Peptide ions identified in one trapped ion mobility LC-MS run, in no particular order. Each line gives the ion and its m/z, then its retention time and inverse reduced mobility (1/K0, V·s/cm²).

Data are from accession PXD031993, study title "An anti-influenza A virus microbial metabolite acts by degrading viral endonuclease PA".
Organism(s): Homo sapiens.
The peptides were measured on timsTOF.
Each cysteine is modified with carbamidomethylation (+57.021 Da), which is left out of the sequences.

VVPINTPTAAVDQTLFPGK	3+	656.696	65.5	0.939
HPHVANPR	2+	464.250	6.2	0.834
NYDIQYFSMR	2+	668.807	52.9	0.957
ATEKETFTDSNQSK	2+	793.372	7.4	1.052
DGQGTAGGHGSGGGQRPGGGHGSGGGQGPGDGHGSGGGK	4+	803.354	6.3	0.968
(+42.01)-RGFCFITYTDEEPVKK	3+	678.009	51.8	0.930
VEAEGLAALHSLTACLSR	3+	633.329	67.1	0.859
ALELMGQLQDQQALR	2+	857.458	56.9	1.099
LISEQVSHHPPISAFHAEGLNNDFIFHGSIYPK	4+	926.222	59.0	1.162
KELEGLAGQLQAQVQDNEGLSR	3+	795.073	51.2	0.945
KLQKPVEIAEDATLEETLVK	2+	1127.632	50.0	1.286
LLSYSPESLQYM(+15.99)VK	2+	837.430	59.1	1.057
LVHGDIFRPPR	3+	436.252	24.8	0.837
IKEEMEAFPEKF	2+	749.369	43.4	1.010
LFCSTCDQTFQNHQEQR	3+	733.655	22.5	0.917
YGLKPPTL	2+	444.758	44.1	0.800
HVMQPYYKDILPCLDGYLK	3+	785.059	68.2	0.951
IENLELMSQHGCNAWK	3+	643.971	42.0	0.884
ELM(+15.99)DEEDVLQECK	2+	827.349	32.6	1.055
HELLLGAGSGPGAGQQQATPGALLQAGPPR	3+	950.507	55.3	1.017
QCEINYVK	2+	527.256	17.3	0.882
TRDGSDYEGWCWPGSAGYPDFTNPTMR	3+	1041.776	68.6	1.027
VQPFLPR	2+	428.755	34.1	0.785
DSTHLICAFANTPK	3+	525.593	43.1	0.832
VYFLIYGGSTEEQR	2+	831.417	59.6	1.085
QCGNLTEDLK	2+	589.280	21.4	0.917
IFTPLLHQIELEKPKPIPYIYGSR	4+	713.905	66.2	1.026
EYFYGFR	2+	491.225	44.8	0.825
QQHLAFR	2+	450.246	11.5	0.812
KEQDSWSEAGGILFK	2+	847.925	52.2	1.087
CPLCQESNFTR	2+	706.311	22.8	0.986
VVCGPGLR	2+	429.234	15.1	0.778
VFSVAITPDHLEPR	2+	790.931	49.4	1.095
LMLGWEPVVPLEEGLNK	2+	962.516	83.0	1.152
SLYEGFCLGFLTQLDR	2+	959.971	86.0	1.173
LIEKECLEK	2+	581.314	11.7	0.930
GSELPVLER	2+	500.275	36.5	0.837
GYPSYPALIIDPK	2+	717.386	61.7	1.035
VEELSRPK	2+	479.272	29.5	0.842
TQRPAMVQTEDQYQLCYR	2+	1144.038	33.8	1.249
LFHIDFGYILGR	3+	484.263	79.9	0.790
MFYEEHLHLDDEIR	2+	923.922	44.9	1.147
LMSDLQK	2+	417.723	15.1	0.772
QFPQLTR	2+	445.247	30.1	0.812
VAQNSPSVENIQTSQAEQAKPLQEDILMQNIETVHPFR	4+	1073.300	67.4	1.207
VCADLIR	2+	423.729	23.5	0.823
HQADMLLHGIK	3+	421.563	24.8	0.765
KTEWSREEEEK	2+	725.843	7.1	0.999
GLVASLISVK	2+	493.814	55.7	0.863
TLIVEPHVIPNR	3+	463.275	39.3	0.841
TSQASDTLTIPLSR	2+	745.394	45.6	1.017
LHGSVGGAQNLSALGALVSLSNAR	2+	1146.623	70.4	1.290
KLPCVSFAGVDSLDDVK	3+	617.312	57.4	0.852
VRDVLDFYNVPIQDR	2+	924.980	58.3	1.147
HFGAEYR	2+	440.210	8.7	0.818
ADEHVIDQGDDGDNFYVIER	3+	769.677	45.3	0.918
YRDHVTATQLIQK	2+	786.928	17.5	1.039
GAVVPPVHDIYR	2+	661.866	33.3	1.001
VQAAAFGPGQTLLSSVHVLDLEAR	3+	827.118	80.0	1.047
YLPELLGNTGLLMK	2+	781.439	78.3	1.059
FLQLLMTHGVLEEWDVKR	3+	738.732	73.2	0.981
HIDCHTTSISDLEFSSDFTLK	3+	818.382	58.8	0.971
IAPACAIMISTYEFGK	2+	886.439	72.4	1.126